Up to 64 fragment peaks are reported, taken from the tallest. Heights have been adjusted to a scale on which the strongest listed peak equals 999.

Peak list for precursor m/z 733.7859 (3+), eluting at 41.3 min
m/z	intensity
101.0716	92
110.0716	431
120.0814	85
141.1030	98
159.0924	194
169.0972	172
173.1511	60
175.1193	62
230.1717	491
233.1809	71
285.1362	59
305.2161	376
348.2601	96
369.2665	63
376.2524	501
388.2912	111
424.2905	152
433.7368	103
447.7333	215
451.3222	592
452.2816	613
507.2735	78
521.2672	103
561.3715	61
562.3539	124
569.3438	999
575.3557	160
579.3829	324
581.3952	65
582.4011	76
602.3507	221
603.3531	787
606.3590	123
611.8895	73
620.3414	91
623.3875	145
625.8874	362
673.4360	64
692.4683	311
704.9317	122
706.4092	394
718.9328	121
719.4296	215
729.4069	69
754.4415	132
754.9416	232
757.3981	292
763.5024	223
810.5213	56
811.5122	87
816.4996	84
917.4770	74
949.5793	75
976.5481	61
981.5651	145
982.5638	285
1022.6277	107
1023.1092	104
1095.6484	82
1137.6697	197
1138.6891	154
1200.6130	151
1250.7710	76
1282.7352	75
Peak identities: immonium Q = 101.0716, immonium W = 159.0924, intact tag = 305.2161, b1(2+) = 369.2665, y1 = 451.3222, y2-H2O = 561.3715, y2-NH3 = 562.3539, b5(2+) = 569.3438, y2 = 579.3829, b6(2+) = 625.8874, y3 = 692.4683, b7(2+) = 718.9328, b8(2+) = 754.4415, b8(2+) isotope = 754.9416, y4 = 763.5024, y5 = 949.5793, b5 = 1137.6697, b6 = 1250.7710
Proposed sequence: (tmtpro)-K(tmtpro)VEGDIWALQK(tmtpro)
Confidence: 99%
Not ruled out: none
Modified residues: a TMTpro tag on the N-terminus, a TMTpro tag on K1 and a TMTpro tag on K11; Precursor error: +5.2 ppm; Explained intensity: 37%; Backbone bonds with an ion: 7 of 10; Species: Mus musculus; Precursor neutral mass: 2198.336 Da

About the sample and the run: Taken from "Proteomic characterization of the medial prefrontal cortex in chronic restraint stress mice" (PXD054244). Species of origin: Mus musculus. Experimental condition: material: medial prefrontal cortex. Digest: trypsin. Acquisition instrument: Orbitrap Fusion Lumos.